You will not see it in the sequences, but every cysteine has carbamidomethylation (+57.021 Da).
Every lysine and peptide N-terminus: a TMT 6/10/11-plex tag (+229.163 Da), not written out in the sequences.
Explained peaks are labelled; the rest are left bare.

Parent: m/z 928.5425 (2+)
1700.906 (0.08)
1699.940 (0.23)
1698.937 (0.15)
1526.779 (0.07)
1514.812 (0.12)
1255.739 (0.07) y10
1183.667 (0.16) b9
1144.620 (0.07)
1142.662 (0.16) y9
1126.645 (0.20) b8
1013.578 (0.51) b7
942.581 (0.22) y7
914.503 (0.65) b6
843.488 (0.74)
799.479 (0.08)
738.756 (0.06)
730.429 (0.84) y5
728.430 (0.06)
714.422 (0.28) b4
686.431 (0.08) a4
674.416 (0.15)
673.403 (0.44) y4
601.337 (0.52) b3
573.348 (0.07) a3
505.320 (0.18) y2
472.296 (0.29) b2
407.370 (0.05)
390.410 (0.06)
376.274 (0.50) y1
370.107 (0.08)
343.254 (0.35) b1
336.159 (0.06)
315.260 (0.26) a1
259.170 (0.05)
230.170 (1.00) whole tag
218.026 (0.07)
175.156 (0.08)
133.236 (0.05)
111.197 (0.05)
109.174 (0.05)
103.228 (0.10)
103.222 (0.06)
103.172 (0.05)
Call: IEEIEAVLGPAEK, probability 99%
Modified residues: only the fixed ones
Formula: C78[13C]8H144N16[15N]2O26
Monoisotopic mass: 1855.0708 Da
Error: -0.2 ppm
Intensity explained: 72%
Species: Gallus gallus
Neutral mass: 1855.070 Da
Stretches of unproven order: E5-A6, P10-A11

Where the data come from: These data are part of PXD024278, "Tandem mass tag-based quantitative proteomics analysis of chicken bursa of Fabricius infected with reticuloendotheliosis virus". The material is from Gallus gallus. Sample conditions: strain: specific-pathogen-free chicken; material: bursa of Fabricius; fraction: 8. The peptides result from digestion with trypsin. Acquisition: HCD on Q Exactive Plus.